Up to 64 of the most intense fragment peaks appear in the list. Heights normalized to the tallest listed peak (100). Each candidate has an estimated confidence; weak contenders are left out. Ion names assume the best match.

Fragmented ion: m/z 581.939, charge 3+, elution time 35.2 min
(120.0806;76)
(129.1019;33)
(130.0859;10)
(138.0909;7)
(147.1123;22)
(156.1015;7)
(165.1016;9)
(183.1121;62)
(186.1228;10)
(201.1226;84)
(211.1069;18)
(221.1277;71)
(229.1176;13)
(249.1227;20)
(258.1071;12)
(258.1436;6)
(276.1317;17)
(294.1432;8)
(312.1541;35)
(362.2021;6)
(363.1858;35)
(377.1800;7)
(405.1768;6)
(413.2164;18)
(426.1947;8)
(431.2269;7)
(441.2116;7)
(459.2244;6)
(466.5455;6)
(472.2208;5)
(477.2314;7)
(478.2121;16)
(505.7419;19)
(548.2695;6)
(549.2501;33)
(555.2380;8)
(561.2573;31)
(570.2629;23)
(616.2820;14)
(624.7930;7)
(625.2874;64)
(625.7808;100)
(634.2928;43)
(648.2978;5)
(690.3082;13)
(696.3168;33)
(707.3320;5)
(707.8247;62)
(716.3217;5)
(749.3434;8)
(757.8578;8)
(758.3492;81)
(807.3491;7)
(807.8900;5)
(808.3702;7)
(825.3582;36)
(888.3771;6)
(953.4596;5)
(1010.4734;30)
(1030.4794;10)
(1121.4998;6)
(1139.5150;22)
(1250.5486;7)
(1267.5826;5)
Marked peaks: [(147.11, "y1+ +K"), (363.19, "y3+ +SQ[+0.9840]"), (478.21, "y4+ +D"), (549.25, "y5+ +A"), (696.32, "y6+ +F"), (825.36, "y7+ +E"), (953.46, "y8+ +K"), (1010.47, "y9+ +G"), (505.74, "y9++"), (1139.52, "y10+ +E"), (570.26, "y10++"), (1267.58, "y11+ +Q"), (634.29, "y11++"), (707.82, "y12++ +F"), (472.22, "y12+++"), (758.35, "y13++ +T"), (807.89, "y14++ +V"), (229.12, "b2+ +EV"), (477.23, "b4+ +TF"), (129.10, "y1-H2O+"), (130.09, "y1-NH3+"), (258.14, "y2-H2O+"), (807.35, "y7-H2O+"), (1121.50, "y10-H2O+"), (561.26, "y10-H2O++"), (1250.55, "y11-NH3+"), (625.78, "y11-NH3++"), (749.34, "y13-H2O++"), (211.11, "b2-H2O+"), (312.15, "b3-H2O+"), (459.22, "b4-H2O+"), (716.32, "b6-H2O+"), (1030.48, "b9-H2O+"), (624.79, "b11-H2O++"), (625.29, "b11-NH3++"), (201.12, "a2+"), (186.12, "int GK"), (221.13, "int TF-CO"), (249.12, "int TF"), (258.11, "int QE"), (276.13, "int FQ"), (377.18, "int TFQ"), (405.18, "int FQE"), (120.08, "imm. F")]
Call: EVTFQEGKEFADSQ[+0.9840]K
ID confidence: 0.99
Other possibilities: none
Molecular formula: C76H114N18O29
Calculated mass: 1742.7999 Da
Explained intensity: 84%
Bond coverage: 13 of 14

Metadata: Sample organism: Homo sapiens. For digestion, trypsin was used. Acquired with HCD fragmentation.